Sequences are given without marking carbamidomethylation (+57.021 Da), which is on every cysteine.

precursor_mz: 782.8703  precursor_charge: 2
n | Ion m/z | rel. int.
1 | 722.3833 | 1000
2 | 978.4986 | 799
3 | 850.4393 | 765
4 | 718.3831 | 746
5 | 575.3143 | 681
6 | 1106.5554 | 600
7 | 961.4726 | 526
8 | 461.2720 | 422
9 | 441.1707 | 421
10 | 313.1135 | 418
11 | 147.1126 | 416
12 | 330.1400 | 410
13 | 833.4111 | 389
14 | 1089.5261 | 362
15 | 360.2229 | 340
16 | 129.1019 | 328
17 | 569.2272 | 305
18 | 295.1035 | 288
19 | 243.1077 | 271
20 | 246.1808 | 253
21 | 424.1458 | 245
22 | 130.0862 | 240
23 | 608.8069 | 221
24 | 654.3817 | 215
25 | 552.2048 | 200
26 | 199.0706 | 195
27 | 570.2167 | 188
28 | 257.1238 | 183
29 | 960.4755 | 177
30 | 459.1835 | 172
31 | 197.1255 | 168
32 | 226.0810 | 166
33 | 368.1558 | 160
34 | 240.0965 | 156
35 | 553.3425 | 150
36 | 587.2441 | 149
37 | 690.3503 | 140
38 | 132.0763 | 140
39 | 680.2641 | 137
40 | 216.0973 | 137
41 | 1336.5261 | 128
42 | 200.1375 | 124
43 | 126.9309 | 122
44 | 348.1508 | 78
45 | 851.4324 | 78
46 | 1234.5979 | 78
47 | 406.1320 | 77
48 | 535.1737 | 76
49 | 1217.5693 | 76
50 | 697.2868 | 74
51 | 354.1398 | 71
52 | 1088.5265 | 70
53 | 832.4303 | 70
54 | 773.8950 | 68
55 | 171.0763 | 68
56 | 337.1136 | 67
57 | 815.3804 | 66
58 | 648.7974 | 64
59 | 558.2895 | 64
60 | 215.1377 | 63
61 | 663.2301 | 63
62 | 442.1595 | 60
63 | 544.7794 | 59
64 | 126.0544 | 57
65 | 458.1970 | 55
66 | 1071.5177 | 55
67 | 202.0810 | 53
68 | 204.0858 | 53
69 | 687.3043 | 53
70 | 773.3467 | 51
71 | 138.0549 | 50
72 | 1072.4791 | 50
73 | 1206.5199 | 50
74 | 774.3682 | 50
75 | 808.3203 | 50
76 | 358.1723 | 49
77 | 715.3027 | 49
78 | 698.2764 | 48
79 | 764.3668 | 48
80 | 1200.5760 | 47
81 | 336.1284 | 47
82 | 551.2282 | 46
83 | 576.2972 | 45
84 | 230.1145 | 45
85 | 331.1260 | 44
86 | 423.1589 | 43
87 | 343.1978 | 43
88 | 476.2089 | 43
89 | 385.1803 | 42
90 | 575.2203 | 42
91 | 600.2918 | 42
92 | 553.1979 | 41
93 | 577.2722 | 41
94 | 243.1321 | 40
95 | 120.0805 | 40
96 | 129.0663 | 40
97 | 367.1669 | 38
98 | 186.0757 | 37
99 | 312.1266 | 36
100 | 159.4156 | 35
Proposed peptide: ESNQQQQFNTNVK
ID confidence: 99%
Chemical formula: C64H101N21O25 | Theoretical neutral mass: 1563.7277 Da | Error: -1.1 ppm | Intensity explained: 65% | Backbone bonds with an ion: 10 of 12 | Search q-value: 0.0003 | Species: Stylophora pistillata | Neutral mass: 1563.726 Da | Order not fixed by the main ion series: E1-N3
Matched peaks: 120.0805 -> immonium F, 129.1019 -> y1-H2O, 130.0862 -> y1-NH3, 147.1126 -> y1, 199.0706 -> b2-H2O, 202.0810 -> int SN, 216.0973 -> int NT, 243.1077 -> int NQ, 246.1808 -> y2, 257.1238 -> int QQ, 313.1135 -> b3-H2O, 330.1400 -> int SNQ, 331.1260 -> b3, 343.1978 -> y3-NH3, 360.2229 -> y3, 385.1803 -> int QQQ, 441.1707 -> b4-H2O, 442.1595 -> b4-NH3, 458.1970 -> int SNQQ, 459.1835 -> b4, 461.2720 -> y4, 544.7794 -> y9-H2O²⁺, 558.2895 -> y5-NH3, 569.2272 -> b5-H2O, 570.2167 -> b5-NH3, 575.3143 -> y5, 587.2441 -> b5, 608.8069 -> y10-H2O²⁺, 687.3043 -> a6, 697.2868 -> b6-H2O, 698.2764 -> b6-NH3, 715.3027 -> b6, 722.3833 -> y6, 832.4303 -> y7-H2O, 833.4111 -> y7-NH3, 850.4393 -> y7, 961.4726 -> y8-NH3, 978.4986 -> y8, 1089.5261 -> y9-NH3, 1106.5554 -> y9

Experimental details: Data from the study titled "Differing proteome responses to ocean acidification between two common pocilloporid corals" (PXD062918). Taxonomy: Stylophora pistillata. Sample conditions: material: whole body tissue; treatment: seawater pCO2 ~940 ppm; time: 62 days; medium: seawater at 28 C; method: Q Exactive HF, label-free. Digestion protease: trypsin. Fragmentation technique: HCD.